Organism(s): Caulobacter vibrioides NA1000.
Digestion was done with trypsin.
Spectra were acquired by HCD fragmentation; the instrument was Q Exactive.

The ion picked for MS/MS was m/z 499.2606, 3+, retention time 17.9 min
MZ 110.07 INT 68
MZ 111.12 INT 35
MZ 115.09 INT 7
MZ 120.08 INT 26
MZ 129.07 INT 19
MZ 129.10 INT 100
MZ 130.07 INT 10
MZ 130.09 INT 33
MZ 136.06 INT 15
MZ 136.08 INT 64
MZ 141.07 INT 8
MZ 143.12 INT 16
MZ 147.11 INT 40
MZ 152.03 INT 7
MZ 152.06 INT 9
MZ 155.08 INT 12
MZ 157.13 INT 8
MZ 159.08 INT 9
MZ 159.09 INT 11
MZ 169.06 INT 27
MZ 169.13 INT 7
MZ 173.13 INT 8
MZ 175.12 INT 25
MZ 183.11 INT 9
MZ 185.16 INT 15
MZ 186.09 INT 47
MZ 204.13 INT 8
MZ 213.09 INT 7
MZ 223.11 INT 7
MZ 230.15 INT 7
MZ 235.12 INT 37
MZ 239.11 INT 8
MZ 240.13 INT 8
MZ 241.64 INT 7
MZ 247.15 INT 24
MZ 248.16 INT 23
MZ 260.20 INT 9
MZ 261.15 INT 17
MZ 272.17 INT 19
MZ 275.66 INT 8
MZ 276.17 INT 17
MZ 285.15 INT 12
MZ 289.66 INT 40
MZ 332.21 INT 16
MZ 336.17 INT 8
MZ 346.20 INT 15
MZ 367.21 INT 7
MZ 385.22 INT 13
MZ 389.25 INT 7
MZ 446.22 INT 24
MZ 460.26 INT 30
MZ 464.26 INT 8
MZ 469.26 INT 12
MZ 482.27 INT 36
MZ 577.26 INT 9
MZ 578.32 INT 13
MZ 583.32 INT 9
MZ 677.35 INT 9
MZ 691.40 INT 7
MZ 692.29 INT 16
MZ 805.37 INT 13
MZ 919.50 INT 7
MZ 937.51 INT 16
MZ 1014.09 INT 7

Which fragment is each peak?
147.11,y1
446.22,y4
577.26,y5
692.29,y6
805.37,y7
261.15,b5^2
578.32,b6
289.66,b6^2
691.40,b7
346.20,b7^2
919.50,b9
460.26,b9^2
129.10,y1-18
130.09,y1-17
120.08,b2-17^2
367.21,b4-17
110.07,imm H

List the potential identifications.
VRAGHGLLDMPSDK
Assignment confidence: very strong, 99%

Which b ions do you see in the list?
b5, b6, b7 and b9.

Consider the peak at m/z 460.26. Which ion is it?
m/z 460.26 = b9^2; the first 9 residues (VRAGHGLLD), charge 2+.

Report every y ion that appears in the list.
y1, y4, y5, y6 and y7.